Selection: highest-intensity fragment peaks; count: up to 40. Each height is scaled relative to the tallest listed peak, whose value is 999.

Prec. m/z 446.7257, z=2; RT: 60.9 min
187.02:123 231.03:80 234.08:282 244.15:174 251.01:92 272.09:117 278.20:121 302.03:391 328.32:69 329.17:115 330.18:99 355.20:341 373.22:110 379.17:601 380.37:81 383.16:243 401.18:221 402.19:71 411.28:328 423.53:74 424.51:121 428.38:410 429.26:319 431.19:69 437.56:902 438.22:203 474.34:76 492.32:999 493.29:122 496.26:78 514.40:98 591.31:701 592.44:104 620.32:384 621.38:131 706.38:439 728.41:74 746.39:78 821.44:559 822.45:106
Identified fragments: 278.20 y2 +MK, 379.17 y3 +T, 492.32 y4 +L, 591.31 y5 +V, 706.38 y6 +D, 821.44 y7 +D, 411.28 y7^2+, 187.02 b2 +AD, 302.03 b3 +D, 401.18 b4 +V, 746.39 b7 +LTM, 474.34 y4-H2O, 383.16 b4-H2O, 496.26 b5-H2O, 728.41 b7-H2O, 373.22 a4, 437.56 p-H2O^2+, 380.37 y3 13C, 402.19 b4 13C, 493.29 y4 13C, 592.44 y5 13C, 822.45 y7 13C
First choice: ADDVLTMK (99%)
Mods: none; Backbone bonds with an ion: 7 of 7; Order taken from the database: none

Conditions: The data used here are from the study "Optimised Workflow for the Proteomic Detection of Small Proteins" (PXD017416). Sample conditions: organism: Bacillus subtilis; strain: 168 trp+; material: cells; extract: Arg-C digest; method: LTQ Orbitrap Elite, CID. The peptide ions were fragmented by CID. Fragment masses are of low resolution, good to about 0.5 m/z.